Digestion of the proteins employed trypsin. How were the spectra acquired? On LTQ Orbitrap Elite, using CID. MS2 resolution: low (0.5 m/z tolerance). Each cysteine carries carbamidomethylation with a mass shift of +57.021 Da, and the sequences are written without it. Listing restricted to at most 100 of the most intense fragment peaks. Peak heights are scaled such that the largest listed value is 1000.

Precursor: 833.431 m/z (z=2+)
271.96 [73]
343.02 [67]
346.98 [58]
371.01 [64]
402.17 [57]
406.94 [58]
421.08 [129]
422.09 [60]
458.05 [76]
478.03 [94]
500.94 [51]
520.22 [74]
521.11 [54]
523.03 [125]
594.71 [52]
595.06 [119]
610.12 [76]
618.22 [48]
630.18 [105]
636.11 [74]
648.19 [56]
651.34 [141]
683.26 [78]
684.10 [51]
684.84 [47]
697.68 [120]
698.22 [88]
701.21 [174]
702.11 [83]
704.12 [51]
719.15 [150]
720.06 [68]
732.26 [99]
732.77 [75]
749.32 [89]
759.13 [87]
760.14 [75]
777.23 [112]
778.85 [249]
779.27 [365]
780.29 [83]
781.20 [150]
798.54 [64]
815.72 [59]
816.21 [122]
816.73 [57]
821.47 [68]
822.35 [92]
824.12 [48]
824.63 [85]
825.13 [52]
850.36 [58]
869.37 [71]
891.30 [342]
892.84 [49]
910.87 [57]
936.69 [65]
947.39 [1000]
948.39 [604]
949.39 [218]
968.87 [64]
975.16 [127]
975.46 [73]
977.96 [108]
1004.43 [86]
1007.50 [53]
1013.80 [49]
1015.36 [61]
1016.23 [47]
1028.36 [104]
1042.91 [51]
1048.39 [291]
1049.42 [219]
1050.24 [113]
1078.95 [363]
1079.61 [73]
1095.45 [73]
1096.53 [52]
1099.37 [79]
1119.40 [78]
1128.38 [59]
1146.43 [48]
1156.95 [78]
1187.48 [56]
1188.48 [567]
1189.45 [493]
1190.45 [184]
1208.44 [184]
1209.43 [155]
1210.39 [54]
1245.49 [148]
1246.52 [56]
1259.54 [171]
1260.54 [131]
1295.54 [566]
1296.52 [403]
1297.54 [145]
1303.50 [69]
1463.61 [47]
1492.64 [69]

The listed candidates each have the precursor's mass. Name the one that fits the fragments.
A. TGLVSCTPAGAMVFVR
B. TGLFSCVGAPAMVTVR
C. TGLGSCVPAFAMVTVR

Option A. Matched b and y ions stand at 20 for A, 4 for B and 2 for C.

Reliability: probable, 90%
Explained peaks: 271.96 b(3); 343.02 a(4); 371.01 b(4); 421.08 y(3); 458.05 b(5); 520.22 y(4); 618.22 b(6); 648.19 y(12)++; 651.34 y(5); 697.68 y(13)++; 701.21 b(7)-H2O; 702.11 b(7)-H2O 13C; 719.15 b(7); 720.06 b(7) 13C; 779.27 y(7); 780.29 y(7) 13C; 816.21 b(8); 824.63 p-H2O++; 850.36 y(8); 869.37 b(9)-H2O; 947.39 y(9); 948.39 y(9) 13C; 1015.36 b(11); 1016.23 b(11) 13C; 1048.39 y(10); 1049.42 y(10) 13C; 1128.38 b(12)-H2O; 1146.43 b(12); 1208.44 y(11); 1209.43 y(11) 13C; 1245.49 b(13); 1246.52 b(13) 13C; 1295.54 y(12); 1296.52 y(12) 13C; 1463.61 a(15)